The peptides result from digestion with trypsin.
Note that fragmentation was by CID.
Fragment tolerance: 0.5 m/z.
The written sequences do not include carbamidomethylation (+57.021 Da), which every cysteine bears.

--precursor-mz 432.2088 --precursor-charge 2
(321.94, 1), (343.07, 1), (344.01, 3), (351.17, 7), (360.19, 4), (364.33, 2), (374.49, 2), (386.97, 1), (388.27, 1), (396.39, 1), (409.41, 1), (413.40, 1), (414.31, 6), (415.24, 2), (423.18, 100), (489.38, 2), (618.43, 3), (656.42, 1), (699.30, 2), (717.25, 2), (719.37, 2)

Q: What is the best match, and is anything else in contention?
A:
1) SGTEDVQK - 0.99

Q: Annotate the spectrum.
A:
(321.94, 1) ?, (343.07, 1) ?, (344.01, 3) ?, (351.17, 7) ?, (360.19, 4) y6(2+), (364.33, 2) ?, (374.49, 2) ?, (386.97, 1) ?, (388.27, 1) ?, (396.39, 1) ?, (409.41, 1) ?, (413.40, 1) ?, (414.31, 6) ?, (415.24, 2) ?, (423.18, 100) precursor-H2O(2+), (489.38, 2) ?, (618.43, 3) y5, (656.42, 1) ?, (699.30, 2) ?, (717.25, 2) ?, (719.37, 2) y6

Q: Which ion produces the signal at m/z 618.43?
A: m/z 618.43, ion y5, the last 5 residues (EDVQK), charge 1+.